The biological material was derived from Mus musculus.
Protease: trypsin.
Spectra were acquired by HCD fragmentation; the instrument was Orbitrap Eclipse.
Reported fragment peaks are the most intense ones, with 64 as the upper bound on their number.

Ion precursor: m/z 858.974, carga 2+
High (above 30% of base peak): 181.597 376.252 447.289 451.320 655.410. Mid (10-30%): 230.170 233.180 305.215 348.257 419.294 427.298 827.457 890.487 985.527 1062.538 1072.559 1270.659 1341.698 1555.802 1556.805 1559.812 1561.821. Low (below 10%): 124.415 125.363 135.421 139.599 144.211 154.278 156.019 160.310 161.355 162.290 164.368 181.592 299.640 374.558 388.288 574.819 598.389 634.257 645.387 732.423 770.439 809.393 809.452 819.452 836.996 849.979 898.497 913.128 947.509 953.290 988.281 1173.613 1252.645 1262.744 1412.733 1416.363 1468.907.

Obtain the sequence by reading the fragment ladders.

The precursor appears at m/z 858.974 with charge 2+; its neutral mass is 1715.933 Da.

y-ion series, C-terminus onward, starting at 19.018 (water plus a proton):
y1 451.320: +432.302 = K(+304.21)
y2 598.389: +147.069 = F
y3 655.410: +57.021 = G
y4 770.439: +115.029 = D
y5 827.457: +57.018 = G
y6 898.497: +71.040 = A
y7 985.527: +87.030 = S
y8 1072.559: +87.032 = S
y9 1173.613: +101.054 = T
y10 1270.659: +97.046 = P
y11 1341.698: +71.039 = A
From the last y ion to the whole peptide (MH+): 375.24 = A with the terminal +304.21

In the b series, reading runs from the N-terminus and begins at a proton (1.007):
b1 376.252: +375.245 = A with the terminal +304.21
b2 447.289: +71.037 = A
b4 645.387: +198.098 = perhaps P + T (order unknown)
b5 732.423: +87.036 = S
b6 819.452: +87.029 = S
b7 890.487: +71.035 = A
b8 947.509: +57.022 = G
b9 1062.538: +115.029 = D
From the last b ion to the whole peptide (MH+ - H2O): 636.39 = a gap, not read here

The sequence assigned to this spectrum is (tmtpro)-AAPTSSAGDGFK(tmtpro), and its computed mass is 1715.934 Da.

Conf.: 99%
Annotation: 305.215: intact tag; 348.257: a1; 376.252: b1; 419.294: a2; 447.289: b2; 451.320: y1; 598.389: y2; 645.387: b4; 655.410: y3; 732.423: b5; 770.439: y4; 809.452: y5-H2O; 819.452: b6; 827.457: y5; 890.487: b7; 898.497: y6; 947.509: b8; 985.527: y7; 1062.538: b9; 1072.559: y8; 1173.613: y9; 1252.645: y10-H2O; 1270.659: y10; 1341.698: y11